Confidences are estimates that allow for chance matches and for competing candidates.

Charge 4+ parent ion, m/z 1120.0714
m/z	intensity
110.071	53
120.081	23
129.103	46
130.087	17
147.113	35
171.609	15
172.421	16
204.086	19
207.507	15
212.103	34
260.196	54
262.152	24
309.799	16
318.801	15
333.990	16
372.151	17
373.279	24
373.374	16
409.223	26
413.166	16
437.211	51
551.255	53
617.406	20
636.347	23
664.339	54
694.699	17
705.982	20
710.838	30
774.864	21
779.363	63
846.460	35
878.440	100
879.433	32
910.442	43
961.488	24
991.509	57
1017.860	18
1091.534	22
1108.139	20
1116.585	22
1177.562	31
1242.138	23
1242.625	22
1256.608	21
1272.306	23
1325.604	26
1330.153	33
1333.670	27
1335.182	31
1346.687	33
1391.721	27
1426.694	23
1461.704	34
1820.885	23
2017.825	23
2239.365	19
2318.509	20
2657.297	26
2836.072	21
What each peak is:
147.113 y1+
260.196 y2+
373.279 y3+
617.406 y5+
846.460 y7+
961.488 y8+
1346.687 y12+
1461.704 y13+
910.442 y16++
1242.138 y22++
1335.182 y24++
1391.721 y25++
437.211 b4+
551.255 b5+
664.339 b6+
779.363 b7+
878.440 b8+
991.509 b9+
1177.562 b11+
710.838 b13++
774.864 b14++
129.103 y1-H2O+
130.087 y1-NH3+
636.347 y11-H2O++
1426.694 b26-NH3++
212.103 int PN
372.151 int NEQ
110.071 immonium H
120.081 immonium F
Peptide call: LGEHNIDVLEGNEQFIN[+0.9840]AAKIITHPNFN[+0.9840]GNTLDNDIMLIK, 55%; alternatively LGEHNIDVLEGNEQFINAAKIITHPNFN[+0.9840]GNTLDNDIMLIK with an M+1 precursor, 30%; alternatively anything else, 15%
The extra dalton could be deamidation or an isotope peak.
From protein: Trypsin (P00761)
Location: 58-97
Precursor neutral mass: 4476.256 Da

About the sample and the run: The study covers Physcomitrium patens and Arabidopsis thaliana. The sample was digested using trypsin. Mass spectrometer used: Q Exactive.